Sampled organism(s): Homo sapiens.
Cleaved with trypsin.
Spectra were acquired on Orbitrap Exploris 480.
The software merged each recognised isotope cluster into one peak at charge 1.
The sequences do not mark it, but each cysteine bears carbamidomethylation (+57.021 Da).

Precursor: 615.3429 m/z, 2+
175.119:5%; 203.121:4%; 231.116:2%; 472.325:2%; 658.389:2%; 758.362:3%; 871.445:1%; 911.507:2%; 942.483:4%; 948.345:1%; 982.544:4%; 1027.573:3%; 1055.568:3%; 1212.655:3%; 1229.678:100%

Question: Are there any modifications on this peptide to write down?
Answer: None.

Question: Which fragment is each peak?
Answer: 175.119 -> y1; 472.325 -> y4; 658.389 -> y6; 231.116 -> b2; 758.362 -> b7; 871.445 -> b8; 942.483 -> b9; 1055.568 -> b10; 911.507 -> y8-NH3; 982.544 -> y9-NH3; 203.121 -> a2; 1027.573 -> a10; 1229.678 -> precursor

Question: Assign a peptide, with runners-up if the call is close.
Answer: MVANRGEIAIR
Estimated probability: 99%

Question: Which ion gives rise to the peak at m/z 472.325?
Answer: For m/z 472.325, the assignment is y4: the last 4 residues (IAIR), charge 1+.